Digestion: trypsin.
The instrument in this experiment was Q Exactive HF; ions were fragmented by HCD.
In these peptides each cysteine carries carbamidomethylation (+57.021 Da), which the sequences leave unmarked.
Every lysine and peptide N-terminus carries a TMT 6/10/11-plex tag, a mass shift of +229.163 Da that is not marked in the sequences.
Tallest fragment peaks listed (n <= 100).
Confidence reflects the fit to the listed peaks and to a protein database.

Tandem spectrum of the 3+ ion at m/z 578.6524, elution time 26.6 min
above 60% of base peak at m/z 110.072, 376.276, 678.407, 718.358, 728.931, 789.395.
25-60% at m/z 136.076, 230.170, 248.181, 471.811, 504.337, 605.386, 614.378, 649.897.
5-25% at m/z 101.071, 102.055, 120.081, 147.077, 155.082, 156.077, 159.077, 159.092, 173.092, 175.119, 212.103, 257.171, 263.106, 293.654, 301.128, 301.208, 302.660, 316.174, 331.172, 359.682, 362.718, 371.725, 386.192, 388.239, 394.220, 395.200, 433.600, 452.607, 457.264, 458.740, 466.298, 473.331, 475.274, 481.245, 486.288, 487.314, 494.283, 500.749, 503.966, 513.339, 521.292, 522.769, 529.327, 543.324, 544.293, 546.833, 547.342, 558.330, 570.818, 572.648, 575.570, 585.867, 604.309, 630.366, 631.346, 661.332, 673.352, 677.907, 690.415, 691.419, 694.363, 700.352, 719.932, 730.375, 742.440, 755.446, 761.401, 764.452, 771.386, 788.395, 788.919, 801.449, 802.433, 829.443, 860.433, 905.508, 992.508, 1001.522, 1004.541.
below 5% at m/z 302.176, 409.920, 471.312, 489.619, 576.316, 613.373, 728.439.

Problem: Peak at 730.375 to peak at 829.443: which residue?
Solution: Gap 99.068: valine (V), residue mass 99.068.

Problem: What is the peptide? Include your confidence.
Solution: EWQGVYHTQK
Reliability: 95%

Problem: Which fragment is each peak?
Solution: y1 at 376.276; y2 at 504.337; y3 at 605.386; y4 at 742.440; y4++ at 371.725; y5 at 905.508; b3 at 673.352; b4 at 730.375; b5 at 829.443; b6 at 992.508; y2-NH3 at 487.314; y4-H2O++ at 362.718; y6-NH3++ at 494.283; a5 at 801.449; p-H2O+++ at 572.648; Imm-Q at 101.071; Imm-E at 102.055; Imm-H at 110.072; Imm-Y at 136.076; Imm-W at 159.092; tag ion at 230.170

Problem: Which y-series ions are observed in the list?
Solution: y1, y2, y3, y4 and y5.

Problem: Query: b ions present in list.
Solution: b3, b4, b5 and b6.

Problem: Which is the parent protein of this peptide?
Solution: Phosphodiesterase (Pde8a, Q76KC6), residues 279 to 288.

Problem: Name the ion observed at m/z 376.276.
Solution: m/z 376.276 is y1: the last residue (K), charge 1+.